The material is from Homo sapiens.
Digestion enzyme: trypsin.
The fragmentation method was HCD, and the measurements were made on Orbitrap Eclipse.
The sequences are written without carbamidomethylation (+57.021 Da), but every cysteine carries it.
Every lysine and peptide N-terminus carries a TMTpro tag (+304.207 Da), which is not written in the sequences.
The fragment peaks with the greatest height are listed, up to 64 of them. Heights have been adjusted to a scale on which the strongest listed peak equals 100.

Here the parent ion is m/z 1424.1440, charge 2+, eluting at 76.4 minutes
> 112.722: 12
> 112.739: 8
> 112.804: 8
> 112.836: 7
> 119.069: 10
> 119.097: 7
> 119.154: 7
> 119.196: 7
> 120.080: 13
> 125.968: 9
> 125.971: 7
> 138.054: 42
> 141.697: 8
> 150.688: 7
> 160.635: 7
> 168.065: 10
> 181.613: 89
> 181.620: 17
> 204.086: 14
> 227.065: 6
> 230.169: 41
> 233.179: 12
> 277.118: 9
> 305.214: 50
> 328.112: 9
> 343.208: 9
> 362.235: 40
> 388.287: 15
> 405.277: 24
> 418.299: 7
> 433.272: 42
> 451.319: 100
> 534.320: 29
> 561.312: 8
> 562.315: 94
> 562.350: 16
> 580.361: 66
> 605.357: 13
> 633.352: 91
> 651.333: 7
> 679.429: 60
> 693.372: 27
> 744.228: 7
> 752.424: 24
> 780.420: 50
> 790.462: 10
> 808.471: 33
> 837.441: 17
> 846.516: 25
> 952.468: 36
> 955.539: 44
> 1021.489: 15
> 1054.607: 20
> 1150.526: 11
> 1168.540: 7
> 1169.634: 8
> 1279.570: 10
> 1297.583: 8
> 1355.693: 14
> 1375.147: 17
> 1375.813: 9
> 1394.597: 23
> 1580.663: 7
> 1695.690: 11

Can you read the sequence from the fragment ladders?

A precursor at m/z 1424.1440 with charge 2+ means a neutral mass of 2846.273 Da.

y ladder, starting at 19.018 for water plus a proton, read from the C-terminus:
y1 451.319: +432.301 = K(+304.21)
y2 580.361: +129.042 = E
y3 679.429: +99.068 = V
y4 808.471: +129.042 = E
y5 955.539: +147.068 = F
y6 1054.607: +99.068 = V
y7 1169.634: +115.027 = D
y9 1355.693: +186.059 = possibly A + D, or E + G
Going from the last y ion to the whole peptide (MH+): 1491.59 = a gap, left open

The b series is read from the N-terminus and starts from a proton (1.007):
b1 362.235: +361.228 = G with the terminal +304.21
b2 433.272: +71.037 = A
b3 562.315: +129.043 = E
b4 633.352: +71.037 = A
b5 780.420: +147.068 = F
b6 837.441: +57.021 = G
b7 952.468: +115.027 = D

From b 952.468, y 1355.693 and the neutral mass: 540.13 = a gap, left open

Sequence with mass gaps: GAEAFGD[540.13 Da][186.059 Da]DVFEVEK.

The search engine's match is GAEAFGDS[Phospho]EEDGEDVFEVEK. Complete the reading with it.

540.13: S[Phospho]EED, 540.110 by calculation
186.059: GE, 186.064 by calculation
The whole peptide comes to 2846.267 Da, against 2846.273 measured.

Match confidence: 99%
Fragment ions:
| m/z | ion |
|---|---|
| 120.080 | imm. F |
| 277.118 | int. FE |
| 305.214 | intact tag |
| 362.235 | b1 |
| 405.277 | a2 |
| 433.272 | b2 |
| 451.319 | y1 |
| 534.320 | a3 |
| 562.315 | b3 |
| 562.350 | y2-H2O |
| 580.361 | y2 |
| 605.357 | a4 |
| 633.352 | b4 |
| 679.429 | y3 |
| 752.424 | a5 |
| 780.420 | b5 |
| 790.462 | y4-H2O |
| 808.471 | y4 |
| 837.441 | b6 |
| 952.468 | b7 |
| 955.539 | y5 |
| 1021.489 | b8-H3PO4 |
| 1054.607 | y6 |
| 1150.526 | b9-H3PO4 |
| 1169.634 | y7 |
| 1279.570 | b10-H3PO4 |
| 1355.693 | y9 |
| 1375.147 | precursor-H3PO4++ |
| 1394.597 | b11-H3PO4 |
| 1580.663 | b13-H3PO4 |
| 1695.690 | b14-H3PO4 |